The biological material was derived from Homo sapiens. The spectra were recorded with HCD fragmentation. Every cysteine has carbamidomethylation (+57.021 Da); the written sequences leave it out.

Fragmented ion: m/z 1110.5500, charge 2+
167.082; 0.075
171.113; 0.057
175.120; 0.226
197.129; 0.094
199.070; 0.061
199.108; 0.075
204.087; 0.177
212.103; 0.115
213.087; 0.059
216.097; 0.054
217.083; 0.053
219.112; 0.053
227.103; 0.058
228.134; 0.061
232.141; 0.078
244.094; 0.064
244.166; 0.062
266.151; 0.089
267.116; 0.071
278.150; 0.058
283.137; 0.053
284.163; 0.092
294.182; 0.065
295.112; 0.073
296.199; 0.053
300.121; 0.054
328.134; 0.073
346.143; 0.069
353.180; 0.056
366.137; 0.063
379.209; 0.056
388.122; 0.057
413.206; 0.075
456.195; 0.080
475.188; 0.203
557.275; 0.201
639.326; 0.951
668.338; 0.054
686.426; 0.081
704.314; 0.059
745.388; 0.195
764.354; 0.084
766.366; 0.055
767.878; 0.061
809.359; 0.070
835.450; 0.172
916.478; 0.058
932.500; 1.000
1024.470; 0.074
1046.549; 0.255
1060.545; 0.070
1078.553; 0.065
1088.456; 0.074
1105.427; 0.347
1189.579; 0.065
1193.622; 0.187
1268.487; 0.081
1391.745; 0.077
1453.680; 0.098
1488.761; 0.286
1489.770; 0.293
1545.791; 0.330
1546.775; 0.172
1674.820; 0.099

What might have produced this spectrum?
SLPTM[Oxidation]EGPPTFNPPVPYFGR (99%)

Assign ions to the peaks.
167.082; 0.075 [?]
171.113; 0.057 [PT-28 internal]
175.120; 0.226 [y1]
197.129; 0.094 [PV internal]
199.070; 0.061 [?]
199.108; 0.075 [PT internal]
204.087; 0.177 [?]
212.103; 0.115 [NP internal]
213.087; 0.059 [?]
216.097; 0.054 [?]
217.083; 0.053 [?]
219.112; 0.053 [?]
227.103; 0.058 [?]
228.134; 0.061 [?]
232.141; 0.078 [y2]
244.094; 0.064 [?]
244.166; 0.062 [?]
266.151; 0.089 [?]
267.116; 0.071 [?]
278.150; 0.058 [?]
283.137; 0.053 [?]
284.163; 0.092 [?]
294.182; 0.065 [PPV internal]
295.112; 0.073 [?]
296.199; 0.053 [?]
300.121; 0.054 [?]
328.134; 0.073 [PTM[Oxidation]-18 internal]
346.143; 0.069 [PTM[Oxidation] internal]
353.180; 0.056 [GPPT internal]
366.137; 0.063 [?]
379.209; 0.056 [y3]
388.122; 0.057 [?]
413.206; 0.075 [?]
456.195; 0.080 [?]
475.188; 0.203 [PTM[Oxidation]E internal]
557.275; 0.201 [PPTFN internal]
639.326; 0.951 [y5]
668.338; 0.054 [?]
686.426; 0.081 [?]
704.314; 0.059 [?]
745.388; 0.195 [?]
764.354; 0.084 [?]
766.366; 0.055 [?]
767.878; 0.061 [?]
809.359; 0.070 [?]
835.450; 0.172 [y7]
916.478; 0.058 [?]
932.500; 1.000 [y8]
1024.470; 0.074 [?]
1046.549; 0.255 [y9]
1060.545; 0.070 [?]
1078.553; 0.065 [precursor-64^2+]
1088.456; 0.074 [?]
1105.427; 0.347 [?]
1189.579; 0.065 [?]
1193.622; 0.187 [y10]
1268.487; 0.081 [?]
1391.745; 0.077 [?]
1453.680; 0.098 [?]
1488.761; 0.286 [y13]
1489.770; 0.293 [y13 iso1]
1545.791; 0.330 [y14]
1546.775; 0.172 [?]
1674.820; 0.099 [y15]

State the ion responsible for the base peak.
The peak at m/z 932.500 is assigned to y8, which represents the last 8 residues (PPVPYFGR), charge 1+.

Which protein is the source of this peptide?
Galectin-4 (LGALS4, P56470), residues 178 to 197.